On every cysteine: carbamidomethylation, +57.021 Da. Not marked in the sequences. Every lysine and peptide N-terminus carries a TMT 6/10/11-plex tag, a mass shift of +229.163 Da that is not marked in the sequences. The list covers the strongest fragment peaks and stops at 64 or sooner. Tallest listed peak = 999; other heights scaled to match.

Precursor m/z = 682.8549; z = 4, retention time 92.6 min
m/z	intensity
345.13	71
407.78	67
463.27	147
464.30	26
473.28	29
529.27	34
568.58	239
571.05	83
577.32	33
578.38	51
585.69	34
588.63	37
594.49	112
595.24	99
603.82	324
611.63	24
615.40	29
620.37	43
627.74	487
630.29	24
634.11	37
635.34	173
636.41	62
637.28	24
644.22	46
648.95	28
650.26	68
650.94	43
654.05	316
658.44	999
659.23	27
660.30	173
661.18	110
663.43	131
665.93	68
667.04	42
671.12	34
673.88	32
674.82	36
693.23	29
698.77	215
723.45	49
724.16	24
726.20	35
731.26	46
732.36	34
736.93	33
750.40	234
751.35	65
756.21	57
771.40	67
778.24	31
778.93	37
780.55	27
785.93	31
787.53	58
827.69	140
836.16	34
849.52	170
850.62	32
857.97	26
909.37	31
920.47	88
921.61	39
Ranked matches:
#1 SAKSEESLTS[Phospho]LHAVDGDSK: tentative
#2 SAKS[Phospho]EESLTSLHAVDGDSK: speculative
#3 SAKSEES[Phospho]LTSLHAVDGDSK: speculative
#4 SAKSEESLT[Phospho]SLHAVDGDSK: speculative
The fragments leave the site open.
From protein: Rho GTPase-activating protein 32 (Arhgap32, Q811P8)
Position in protein: 703-721
Taxon: Mus musculus
Observed mass: 2727.390 Da
Fragment assignments for the first candidate:
463.27 y2
464.30 y2 isotope
578.38 y3
603.82 b12^3
627.74 b14-H3PO4^3 or b13^3
635.34 y4
636.41 y4 isotope
658.44 precursor-H3PO4^4
660.30 y10-H2O^2 or b14^3
698.77 b15^3
750.40 y5
751.35 y5 isotope
787.53 b11-H3PO4^2
827.69 b11-H2O^2
849.52 y6
850.62 y6 isotope
920.47 y7
921.61 y7 isotope

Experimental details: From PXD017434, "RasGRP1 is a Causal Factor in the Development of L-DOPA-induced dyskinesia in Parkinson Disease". organism=Mus musculus. Experimental condition: material: striatum; treatment: L-DOPA; extract: phosphopeptide enrichment (Fe-NTA). Digestion protease: trypsin. Acquisition: CID on Orbitrap Fusion. The fragment scans are low resolution (about ±0.5 m/z).